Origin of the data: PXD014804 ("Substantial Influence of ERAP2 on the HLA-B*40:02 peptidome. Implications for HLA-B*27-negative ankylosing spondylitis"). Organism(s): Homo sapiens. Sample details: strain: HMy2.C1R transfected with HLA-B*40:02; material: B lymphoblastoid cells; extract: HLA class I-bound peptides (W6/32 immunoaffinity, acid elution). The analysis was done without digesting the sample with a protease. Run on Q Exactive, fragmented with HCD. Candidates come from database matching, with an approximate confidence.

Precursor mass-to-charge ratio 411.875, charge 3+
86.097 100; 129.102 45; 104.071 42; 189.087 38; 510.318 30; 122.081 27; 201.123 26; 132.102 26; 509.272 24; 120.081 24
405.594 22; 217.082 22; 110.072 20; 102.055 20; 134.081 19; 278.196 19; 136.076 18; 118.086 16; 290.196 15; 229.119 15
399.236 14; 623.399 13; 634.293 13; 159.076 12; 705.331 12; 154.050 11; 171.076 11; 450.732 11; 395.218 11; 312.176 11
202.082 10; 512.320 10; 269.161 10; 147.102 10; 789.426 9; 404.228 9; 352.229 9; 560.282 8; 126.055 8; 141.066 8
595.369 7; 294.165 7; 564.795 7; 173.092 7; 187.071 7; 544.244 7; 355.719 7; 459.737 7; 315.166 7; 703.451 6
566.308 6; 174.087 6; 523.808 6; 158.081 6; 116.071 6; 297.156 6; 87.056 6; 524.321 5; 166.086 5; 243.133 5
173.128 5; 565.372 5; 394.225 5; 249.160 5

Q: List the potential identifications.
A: SEVETKYQHL (0.99)

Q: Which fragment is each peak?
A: 86.097: immonium L/I, 102.055: immonium E, 110.072: immonium H, 132.102: y1+, 136.076: immonium Y, 189.087: a2+, 217.082: b2+, 269.161: y2+, 395.218: y6++, 450.732: y7-H2O++, 459.737: y7++, 509.272: y8++, 560.282: y4+, 789.426: y6+

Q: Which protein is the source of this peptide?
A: Early endosome antigen 1 (EEA1, Q15075), residues 382 to 391.

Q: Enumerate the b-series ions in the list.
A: b2.

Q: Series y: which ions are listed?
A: y1, y2, y4, y6, y7 and y8.